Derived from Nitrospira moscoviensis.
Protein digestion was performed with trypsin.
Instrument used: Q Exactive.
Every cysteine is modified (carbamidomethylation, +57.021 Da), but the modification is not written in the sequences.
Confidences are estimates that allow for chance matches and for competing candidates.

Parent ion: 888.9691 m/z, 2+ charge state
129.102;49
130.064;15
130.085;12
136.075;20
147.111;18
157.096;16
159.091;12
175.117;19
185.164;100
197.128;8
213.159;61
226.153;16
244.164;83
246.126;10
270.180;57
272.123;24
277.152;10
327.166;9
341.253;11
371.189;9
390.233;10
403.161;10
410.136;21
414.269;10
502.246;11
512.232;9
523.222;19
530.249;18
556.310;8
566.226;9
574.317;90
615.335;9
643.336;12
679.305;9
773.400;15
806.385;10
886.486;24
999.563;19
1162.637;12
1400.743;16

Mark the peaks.
147.111: y1 +K
244.164: y2 +P
414.269: y4 +GI
773.400: y7 +TEE
886.486: y8 +I
999.563: y9 +I
1162.637: y10 +Y
213.159: b2 +LV
270.180: b3 +G
129.102: y1-18
130.085: y1-17
226.153: y2-18
185.164: a2
157.096: int VG
272.123: int GVD
277.152: int YI
371.189: int VGVD
390.233: int YII
403.161: int GVDM
410.136: int DMY
523.222: int DMYI
136.075: immonium Y

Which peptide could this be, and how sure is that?
1. LVGVDMYIITEEGIPK (prob. 99%)

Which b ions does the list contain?
b2 and b3.